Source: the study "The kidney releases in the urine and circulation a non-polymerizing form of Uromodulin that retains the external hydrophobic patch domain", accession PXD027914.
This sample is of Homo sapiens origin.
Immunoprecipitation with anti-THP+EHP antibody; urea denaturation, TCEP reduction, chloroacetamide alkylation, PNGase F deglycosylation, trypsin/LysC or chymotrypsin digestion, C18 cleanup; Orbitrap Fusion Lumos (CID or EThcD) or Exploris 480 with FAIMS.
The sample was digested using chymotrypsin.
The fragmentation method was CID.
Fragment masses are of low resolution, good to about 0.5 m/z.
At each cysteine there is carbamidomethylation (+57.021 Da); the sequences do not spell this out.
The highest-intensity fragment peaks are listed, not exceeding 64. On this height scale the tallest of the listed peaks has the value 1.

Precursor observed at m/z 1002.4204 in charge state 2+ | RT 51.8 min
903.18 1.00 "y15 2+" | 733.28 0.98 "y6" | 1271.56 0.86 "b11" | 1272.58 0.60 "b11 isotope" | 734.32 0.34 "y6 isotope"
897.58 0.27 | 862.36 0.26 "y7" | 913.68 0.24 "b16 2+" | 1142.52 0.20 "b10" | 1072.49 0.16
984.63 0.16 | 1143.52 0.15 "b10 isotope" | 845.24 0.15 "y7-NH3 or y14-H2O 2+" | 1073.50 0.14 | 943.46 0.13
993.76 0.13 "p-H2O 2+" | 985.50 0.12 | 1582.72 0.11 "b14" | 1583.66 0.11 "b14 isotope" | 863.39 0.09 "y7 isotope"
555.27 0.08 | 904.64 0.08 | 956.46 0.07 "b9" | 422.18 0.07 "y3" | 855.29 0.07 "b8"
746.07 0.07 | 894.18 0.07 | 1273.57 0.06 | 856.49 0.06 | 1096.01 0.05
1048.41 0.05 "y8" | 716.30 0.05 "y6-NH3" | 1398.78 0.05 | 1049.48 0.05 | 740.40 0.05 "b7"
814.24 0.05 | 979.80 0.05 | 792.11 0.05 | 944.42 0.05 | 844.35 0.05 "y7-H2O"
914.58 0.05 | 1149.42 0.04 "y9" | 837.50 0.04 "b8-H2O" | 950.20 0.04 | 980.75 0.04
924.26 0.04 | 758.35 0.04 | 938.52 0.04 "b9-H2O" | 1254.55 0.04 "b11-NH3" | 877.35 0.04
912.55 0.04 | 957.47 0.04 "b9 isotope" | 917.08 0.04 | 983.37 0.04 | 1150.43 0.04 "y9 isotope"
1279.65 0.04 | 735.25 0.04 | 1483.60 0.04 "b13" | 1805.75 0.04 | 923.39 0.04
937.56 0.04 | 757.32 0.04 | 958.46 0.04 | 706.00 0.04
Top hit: AQPKAEDDTWEPDVNEC
Conf.: confident
Mods: only the fixed ones; Chemical formula: C83H122N22O34S; Calculated mass: 2002.8215 Da; Cleavages seen: 9 of 16; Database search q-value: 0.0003; From protein: Isoform 2 of Pro-epidermal growth factor (EGF, P01133-2); Residues: 302-318; Observed mass: 2002.826 Da; Peptide ends: one end was not made by the enzyme; Residues whose order the peaks leave open: A1-Q2, P3-D7, P12-D13, N15-E16